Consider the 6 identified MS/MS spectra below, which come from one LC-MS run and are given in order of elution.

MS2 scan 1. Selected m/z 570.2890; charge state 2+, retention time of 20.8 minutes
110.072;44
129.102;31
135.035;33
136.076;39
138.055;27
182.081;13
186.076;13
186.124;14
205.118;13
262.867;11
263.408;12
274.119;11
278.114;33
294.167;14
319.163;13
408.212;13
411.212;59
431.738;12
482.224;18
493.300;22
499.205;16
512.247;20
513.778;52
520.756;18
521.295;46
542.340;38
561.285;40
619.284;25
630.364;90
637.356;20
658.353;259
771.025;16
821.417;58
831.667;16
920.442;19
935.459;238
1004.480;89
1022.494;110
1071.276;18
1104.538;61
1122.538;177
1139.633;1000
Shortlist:
1. HRNIHYNSV | high, 99%
Precursor error: +0.2 ppm; Share of listed intensity explained: 38%; Measured neutral mass: 1138.563 Da
What each peak is:
110.072  immonium H
136.076  immonium Y
205.118  y2
294.167  b2
319.163  y3
408.212  b3
411.212  b6^2
482.224  y4
493.300  a4
521.295  b4
561.285  precursor-H2O^2
619.284  y5
658.353  b5
821.417  b6
935.459  b7
1004.480  b8-H2O
1022.494  b8

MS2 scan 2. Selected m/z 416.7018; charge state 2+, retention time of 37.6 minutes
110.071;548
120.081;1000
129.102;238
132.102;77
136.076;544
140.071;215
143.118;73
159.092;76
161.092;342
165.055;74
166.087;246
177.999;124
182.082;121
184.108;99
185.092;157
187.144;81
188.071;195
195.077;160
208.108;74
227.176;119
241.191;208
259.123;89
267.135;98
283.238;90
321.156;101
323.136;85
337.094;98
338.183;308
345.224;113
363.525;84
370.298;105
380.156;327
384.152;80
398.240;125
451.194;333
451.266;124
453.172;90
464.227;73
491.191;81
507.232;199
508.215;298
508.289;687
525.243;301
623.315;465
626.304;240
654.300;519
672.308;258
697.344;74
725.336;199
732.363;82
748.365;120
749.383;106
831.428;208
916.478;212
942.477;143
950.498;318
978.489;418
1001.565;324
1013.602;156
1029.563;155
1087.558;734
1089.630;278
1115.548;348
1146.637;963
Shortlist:
1. QPNGAGFAA | fairly high, 90%
Precursor error: +1.8 ppm; Share of listed intensity explained: 26%; Measured neutral mass: 831.389 Da
What each peak is:
120.081  immonium F
161.092  y2
208.108  b2-H2O
323.136  b3-NH3
380.156  b4-NH3
451.194  b5-NH3
507.232  b6-H2O
508.215  b6-NH3
525.243  b6
654.300  b7-H2O
672.308  b7
725.336  b8-H2O

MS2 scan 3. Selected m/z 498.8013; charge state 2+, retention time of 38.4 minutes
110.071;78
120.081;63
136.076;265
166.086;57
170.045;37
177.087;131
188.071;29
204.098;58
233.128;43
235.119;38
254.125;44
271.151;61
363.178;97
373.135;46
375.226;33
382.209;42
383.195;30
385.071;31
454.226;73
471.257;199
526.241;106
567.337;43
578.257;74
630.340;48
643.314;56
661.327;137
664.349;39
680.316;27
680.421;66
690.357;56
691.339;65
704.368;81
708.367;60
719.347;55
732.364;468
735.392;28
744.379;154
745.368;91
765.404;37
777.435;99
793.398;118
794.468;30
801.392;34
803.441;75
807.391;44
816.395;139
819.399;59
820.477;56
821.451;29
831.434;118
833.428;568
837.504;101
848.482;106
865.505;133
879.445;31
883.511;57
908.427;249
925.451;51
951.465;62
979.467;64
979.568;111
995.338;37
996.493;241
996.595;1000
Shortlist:
1. NRPKALNAL | fairly high, 90%
Precursor error: +0.4 ppm; Share of listed intensity explained: 25%; Measured neutral mass: 995.588 Da
What each peak is:
254.125  b2-NH3
271.151  b2
567.337  b5
680.421  b6
777.435  b7-NH3
794.468  b7
837.504  a8
848.482  b8-NH3
865.505  b8
996.595  precursor

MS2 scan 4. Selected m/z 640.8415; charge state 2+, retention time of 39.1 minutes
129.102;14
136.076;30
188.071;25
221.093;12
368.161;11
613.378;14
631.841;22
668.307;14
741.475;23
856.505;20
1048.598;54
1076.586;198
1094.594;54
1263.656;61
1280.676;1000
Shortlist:
1. RTNKIKDGYW | high, 99%
Precursor error: +0.9 ppm; Share of listed intensity explained: 89%; Measured neutral mass: 1279.668 Da
What each peak is:
136.076  immonium Y
368.161  y2
613.378  b5
631.841  precursor-H2O^2
668.307  y5
741.475  b6
856.505  b7
1048.598  a9
1076.586  b9
1280.676  precursor

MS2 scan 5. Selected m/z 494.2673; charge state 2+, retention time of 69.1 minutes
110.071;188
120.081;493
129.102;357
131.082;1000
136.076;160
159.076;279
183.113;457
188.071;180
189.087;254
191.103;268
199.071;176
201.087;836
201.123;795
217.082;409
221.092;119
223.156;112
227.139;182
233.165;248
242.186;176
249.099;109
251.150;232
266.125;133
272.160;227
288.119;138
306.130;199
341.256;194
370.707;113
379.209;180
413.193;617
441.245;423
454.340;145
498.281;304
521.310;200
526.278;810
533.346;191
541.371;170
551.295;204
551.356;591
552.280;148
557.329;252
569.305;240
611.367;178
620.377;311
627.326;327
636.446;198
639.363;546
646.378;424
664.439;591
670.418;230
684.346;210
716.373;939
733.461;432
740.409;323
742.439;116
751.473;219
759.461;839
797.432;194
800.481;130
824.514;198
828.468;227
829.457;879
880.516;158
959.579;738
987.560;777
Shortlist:
1. SALFQHITA | high, 99%
Precursor error: +1.5 ppm; Share of listed intensity explained: 34%; Measured neutral mass: 986.520 Da
What each peak is:
110.071  immonium H
120.081  immonium F
131.082  a2
159.076  b2
191.103  y2
272.160  b3
379.209  int. QHI
413.193  int. FQH
441.245  y4
526.278  int. LFQH
551.295  y5-H2O
552.280  y5-NH3
569.305  y5
684.346  b6
716.373  y6
797.432  b7
829.457  y7

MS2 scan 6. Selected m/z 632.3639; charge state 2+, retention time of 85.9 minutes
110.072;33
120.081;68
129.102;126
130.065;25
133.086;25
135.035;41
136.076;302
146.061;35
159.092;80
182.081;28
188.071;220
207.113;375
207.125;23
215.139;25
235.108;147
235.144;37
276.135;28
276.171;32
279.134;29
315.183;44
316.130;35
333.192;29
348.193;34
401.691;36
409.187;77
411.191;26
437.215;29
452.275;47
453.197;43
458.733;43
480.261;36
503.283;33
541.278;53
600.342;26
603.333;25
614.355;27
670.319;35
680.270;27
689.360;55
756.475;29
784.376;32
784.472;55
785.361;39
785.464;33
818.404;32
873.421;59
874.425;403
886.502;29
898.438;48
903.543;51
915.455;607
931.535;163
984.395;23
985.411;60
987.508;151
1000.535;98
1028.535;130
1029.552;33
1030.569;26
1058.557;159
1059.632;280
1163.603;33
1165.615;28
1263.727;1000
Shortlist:
1. RSLKDALFKW | fairly high, 90%
Precursor error: -0.2 ppm; Share of listed intensity explained: 31%; Measured neutral mass: 1262.713 Da
What each peak is:
120.081  immonium F
159.092  immonium W
315.183  y2-H2O
333.192  y2
480.261  y3
600.342  b5
756.475  a7
784.472  b7
903.543  a8
931.535  b8
1059.632  b9
1263.727  precursor

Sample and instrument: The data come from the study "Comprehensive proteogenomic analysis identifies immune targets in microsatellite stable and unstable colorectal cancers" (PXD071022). This one is from Homo sapiens. These are peptides measured without any protease digest. The instrument in this experiment was Orbitrap Ascend.